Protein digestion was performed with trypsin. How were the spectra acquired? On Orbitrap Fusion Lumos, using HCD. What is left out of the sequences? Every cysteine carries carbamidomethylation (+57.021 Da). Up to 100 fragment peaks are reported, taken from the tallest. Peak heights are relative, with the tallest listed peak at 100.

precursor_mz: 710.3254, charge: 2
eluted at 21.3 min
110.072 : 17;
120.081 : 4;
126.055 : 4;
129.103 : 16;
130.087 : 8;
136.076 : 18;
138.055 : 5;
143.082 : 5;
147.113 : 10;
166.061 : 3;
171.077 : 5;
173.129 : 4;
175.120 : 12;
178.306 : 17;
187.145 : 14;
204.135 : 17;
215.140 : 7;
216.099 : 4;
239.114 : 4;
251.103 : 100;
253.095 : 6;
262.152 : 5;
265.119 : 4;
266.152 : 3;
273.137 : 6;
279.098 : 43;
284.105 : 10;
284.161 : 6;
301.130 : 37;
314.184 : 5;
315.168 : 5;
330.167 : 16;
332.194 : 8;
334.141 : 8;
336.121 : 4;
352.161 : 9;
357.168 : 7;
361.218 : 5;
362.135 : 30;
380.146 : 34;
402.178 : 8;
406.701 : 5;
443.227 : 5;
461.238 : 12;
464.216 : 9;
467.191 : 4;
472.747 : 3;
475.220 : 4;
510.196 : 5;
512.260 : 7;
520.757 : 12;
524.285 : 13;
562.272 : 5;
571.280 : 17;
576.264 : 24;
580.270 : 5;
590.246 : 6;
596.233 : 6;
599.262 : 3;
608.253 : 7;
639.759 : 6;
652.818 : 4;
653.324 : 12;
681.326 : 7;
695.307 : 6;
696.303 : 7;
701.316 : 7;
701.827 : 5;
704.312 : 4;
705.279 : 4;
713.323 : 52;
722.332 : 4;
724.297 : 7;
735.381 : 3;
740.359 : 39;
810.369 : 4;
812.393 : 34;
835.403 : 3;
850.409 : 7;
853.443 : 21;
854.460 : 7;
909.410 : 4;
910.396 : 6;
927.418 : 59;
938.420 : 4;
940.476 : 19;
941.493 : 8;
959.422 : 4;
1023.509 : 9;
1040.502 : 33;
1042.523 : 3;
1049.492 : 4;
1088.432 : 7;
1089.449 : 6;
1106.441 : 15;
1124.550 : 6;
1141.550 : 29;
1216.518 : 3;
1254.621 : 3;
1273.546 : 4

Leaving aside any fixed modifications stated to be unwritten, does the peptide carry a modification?
Negative.

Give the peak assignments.
147.113 [y1], 204.135 [y2], 332.194 [y3], 461.238 [y4], 576.264 [y5], 713.323 [y6], 357.168 [y6^2+], 812.393 [y7], 406.701 [y7^2+], 927.418 [y8], 464.216 [y8^2+], 1040.502 [y9], 520.757 [y9^2+], 1141.550 [y10], 571.280 [y10^2+], 652.818 [y11^2+], 279.098 [b2], 380.146 [b3], 608.253 [b5], 959.422 [b8], 1216.518 [b10], 1273.546 [b11], 129.103 [y1-H2O], 130.087 [y1-NH3], 314.184 [y3-H2O], 315.168 [y3-NH3], 443.227 [y4-H2O], 695.307 [y6-H2O], 696.303 [y6-NH3], 909.410 [y8-H2O], 910.396 [y8-NH3], 562.272 [y10-H2O^2+], 362.135 [b3-H2O], 475.220 [b4-H2O], 590.246 [b5-H2O], 251.103 [a2], 701.316 [prec-H2O^2+], 187.145 [TL-CO internal], 215.140 [TL internal], 253.095 [HD internal], 265.119 [YT internal], 330.167 [TLD internal], 352.161 [DVH internal], 467.191 [DVHD internal], 510.196 [HDEQ internal], 110.072 [H immonium], 136.076 [Y immonium]

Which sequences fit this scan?
DYTLDVHDEQGK
Posterior probability: 99%
Also possible: -

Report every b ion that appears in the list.
b2, b3, b5, b8, b10 and b11.

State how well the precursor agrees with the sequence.
Expected m/z 710.3230; deviation +3.4 ppm.

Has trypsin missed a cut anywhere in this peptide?
The peptide contains none.

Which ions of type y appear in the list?
y1, y2, y3, y4, y5, y6, y7, y8, y9, y10 and y11.